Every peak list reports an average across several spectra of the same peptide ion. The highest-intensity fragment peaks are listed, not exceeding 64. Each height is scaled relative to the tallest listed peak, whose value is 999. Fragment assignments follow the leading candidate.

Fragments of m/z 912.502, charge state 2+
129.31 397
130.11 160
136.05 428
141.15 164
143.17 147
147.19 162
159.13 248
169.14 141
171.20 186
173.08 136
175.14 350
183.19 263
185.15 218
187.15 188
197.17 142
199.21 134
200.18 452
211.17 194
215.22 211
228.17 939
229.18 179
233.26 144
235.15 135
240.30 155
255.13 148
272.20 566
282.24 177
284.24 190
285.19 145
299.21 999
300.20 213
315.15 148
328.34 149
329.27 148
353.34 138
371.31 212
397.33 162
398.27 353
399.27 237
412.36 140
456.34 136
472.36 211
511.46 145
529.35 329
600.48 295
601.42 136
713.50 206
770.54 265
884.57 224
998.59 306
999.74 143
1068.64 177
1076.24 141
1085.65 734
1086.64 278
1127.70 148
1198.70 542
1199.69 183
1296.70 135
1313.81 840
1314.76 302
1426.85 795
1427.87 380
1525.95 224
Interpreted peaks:
* 175.14 = y(1) +R
* 272.20 = y(2) +P
* 371.31 = y(3) +V
* 472.36 = y(4) +T
* 529.35 = y(5) +G
* 600.48 = y(6) +A
* 713.50 = y(7) +L
* 770.54 = y(8) +G
* 884.57 = y(9) +N
* 998.59 = y(10) +N
* 1085.65 = y(11) +S
* 1198.70 = y(12) +L
* 1313.81 = y(13) +D
* 1426.85 = y(14) +L
* 1525.95 = y(15) +V
* 228.17 = b(2) +NL
* 299.21 = b(3) +A
* 398.27 = b(4) +V
* 511.46 = b(5) +L
* 255.13 = y(2)-17
* 353.34 = y(3)-18
* 1068.64 = y(11)-17
* 1296.70 = y(13)-17
* 211.17 = b(2)-17
* 282.24 = b(3)-17
* 200.18 = a(2)
* 601.42 = y(6) 13C
* 999.74 = y(10) 13C
* 1086.64 = y(11) 13C
* 1199.69 = y(12) 13C
* 1314.76 = y(13) 13C
* 1427.87 = y(14) 13C
Leading candidate: NLAVLDLSNNGLAGTVPR
Certainty: confident
PTMs: none
Formula: C78H134N24O26
Share of listed intensity explained: 66%
Cleavages seen: 16 of 17

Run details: Sample organism: Zea mays. Precursor fragmentation: HCD. Fragment m/z values are accurate only to about 0.5.